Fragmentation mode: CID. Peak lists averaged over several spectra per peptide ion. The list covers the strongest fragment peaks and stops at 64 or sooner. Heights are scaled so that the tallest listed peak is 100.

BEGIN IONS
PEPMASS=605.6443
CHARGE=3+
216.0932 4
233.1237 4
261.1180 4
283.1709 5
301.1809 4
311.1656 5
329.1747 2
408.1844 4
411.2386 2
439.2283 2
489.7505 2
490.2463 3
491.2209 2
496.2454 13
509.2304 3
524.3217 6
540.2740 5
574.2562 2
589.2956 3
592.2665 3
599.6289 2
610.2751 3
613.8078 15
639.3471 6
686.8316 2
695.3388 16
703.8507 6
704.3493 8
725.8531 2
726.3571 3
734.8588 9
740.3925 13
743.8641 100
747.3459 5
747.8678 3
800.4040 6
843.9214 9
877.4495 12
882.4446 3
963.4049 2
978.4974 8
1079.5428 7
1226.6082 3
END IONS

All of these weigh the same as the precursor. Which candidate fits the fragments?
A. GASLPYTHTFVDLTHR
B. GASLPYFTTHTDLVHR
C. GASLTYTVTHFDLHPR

B. The counts of b and y ions that match are 10 for A, 18 for B and 6 for C.

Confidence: 99%
What each peak is: b(3) = 216.0932, internal PY-CO = 233.1237, internal PY = 261.1180, a(4) = 301.1809, b(4)-H2O = 311.1656, b(4) = 329.1747, internal PYF = 408.1844, y(3) = 411.2386, y(7) 2+ = 439.2283, y(8) 2+ = 489.7505, internal PYFT = 509.2304, y(4) = 524.3217, y(9) 2+ = 540.2740, parent-H2O 3+ = 599.6289, internal PYFTT = 610.2751, y(10) 2+ = 613.8078, y(5) = 639.3471, y(11)-NH3 2+ = 686.8316, y(11) 2+ = 695.3388, y(12)-H2O 2+ = 734.8588, y(6) = 740.3925, y(12) 2+ = 743.8641, y(13) 2+ = 800.4040, y(14) 2+ = 843.9214, y(7) = 877.4495, y(8) = 978.4974, y(9) = 1079.5428, y(10) = 1226.6082